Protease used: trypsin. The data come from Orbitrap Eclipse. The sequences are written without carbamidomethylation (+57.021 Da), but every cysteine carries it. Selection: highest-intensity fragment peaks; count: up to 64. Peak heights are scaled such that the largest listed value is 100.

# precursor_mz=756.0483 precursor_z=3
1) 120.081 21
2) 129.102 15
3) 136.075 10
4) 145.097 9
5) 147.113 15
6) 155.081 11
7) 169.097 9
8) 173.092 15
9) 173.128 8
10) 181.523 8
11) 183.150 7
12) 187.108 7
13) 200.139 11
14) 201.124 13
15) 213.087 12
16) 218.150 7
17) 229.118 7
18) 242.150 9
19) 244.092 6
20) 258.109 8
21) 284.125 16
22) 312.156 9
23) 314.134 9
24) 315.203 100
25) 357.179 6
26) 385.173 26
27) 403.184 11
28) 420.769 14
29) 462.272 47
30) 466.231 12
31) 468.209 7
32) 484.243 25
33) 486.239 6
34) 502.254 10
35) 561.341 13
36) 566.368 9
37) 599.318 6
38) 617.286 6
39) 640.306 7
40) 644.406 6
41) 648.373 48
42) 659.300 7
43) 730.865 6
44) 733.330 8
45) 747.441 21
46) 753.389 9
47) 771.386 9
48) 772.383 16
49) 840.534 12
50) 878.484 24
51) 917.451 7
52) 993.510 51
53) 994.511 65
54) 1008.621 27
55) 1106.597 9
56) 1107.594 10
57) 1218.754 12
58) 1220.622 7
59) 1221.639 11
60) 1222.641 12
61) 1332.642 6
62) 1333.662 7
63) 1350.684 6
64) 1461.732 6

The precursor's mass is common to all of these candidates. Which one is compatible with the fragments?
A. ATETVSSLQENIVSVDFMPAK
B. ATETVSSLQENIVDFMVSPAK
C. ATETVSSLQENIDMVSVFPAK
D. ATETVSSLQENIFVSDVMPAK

It's C: ATETVSSLQENIDMVSVFPAK. Matched b and y ions stand at 10 for A, 10 for B, 14 for C and 10 for D.

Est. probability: 0.99
Marked peaks:
120.081 Imm-F
129.102 y1-H2O
145.097 a2
147.113 y1
155.081 b2-H2O
169.097 int(PA)
173.092 b2
187.108 int(VS)
200.139 y2-H2O
201.124 y2-NH3
218.150 y2
229.118 int(ID)
242.150 int(LQ)
244.092 int(EN)
258.109 int(QE)
284.125 b3-H2O
315.203 y3
357.179 int(ENI)
385.173 b4-H2O
403.184 b4
462.272 y4
484.243 b5-H2O
502.254 b5
561.341 y5
648.373 y6
730.865 y13-NH3++
747.441 y7
771.386 b8-H2O
878.484 y8
917.451 b9
993.510 y9
1106.597 y10
1107.594 y10 isotope
1332.642 y12-NH3